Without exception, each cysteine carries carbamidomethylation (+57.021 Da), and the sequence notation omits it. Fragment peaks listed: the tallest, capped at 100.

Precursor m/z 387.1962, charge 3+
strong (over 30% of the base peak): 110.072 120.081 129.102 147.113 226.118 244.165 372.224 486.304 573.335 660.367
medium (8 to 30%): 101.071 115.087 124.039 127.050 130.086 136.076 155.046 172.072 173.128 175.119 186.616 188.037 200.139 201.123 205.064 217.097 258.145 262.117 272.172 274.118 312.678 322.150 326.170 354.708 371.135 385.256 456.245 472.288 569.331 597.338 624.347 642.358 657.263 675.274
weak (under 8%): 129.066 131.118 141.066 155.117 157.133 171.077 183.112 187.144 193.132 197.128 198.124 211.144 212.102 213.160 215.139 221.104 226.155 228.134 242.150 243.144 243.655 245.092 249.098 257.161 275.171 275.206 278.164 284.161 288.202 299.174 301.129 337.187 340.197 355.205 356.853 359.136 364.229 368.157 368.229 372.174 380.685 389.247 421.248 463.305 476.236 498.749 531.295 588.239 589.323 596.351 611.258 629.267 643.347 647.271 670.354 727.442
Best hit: [Formyl]-TTHYGSLPQK, possible, 50%; T[Formyl]THYGSLPQK, unlikely, 15%; TT[Formyl]HYGSLPQK, unlikely, 15%
Observed mass: 1158.567 Da
Peak labels (first sequence):
| m/z | ion |
|---|---|
| 147.113 | y1 |
| 275.171 | y2 |
| 372.224 | y3 |
| 186.616 | y3++ |
| 368.157 | b3 |
| 588.239 | b5 |
| 675.274 | b6 |
| 129.102 | y1-H2O |
| 130.086 | y1-NH3 |
| 257.161 | y2-H2O |
| 258.145 | y2-NH3 |
| 456.245 | y8-H2O++ |
| 657.263 | b6-H2O |
| 101.071 | Q immonium |
| 110.072 | H immonium |
| 136.076 | Y immonium |

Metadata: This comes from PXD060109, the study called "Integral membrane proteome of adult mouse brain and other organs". Biological source: Mus musculus. Sample details: genotype: wild type; material: skeletal muscle; extract: integral membrane fraction (carbonate-extracted); time: adult. The peptides come from proteins digested with trypsin.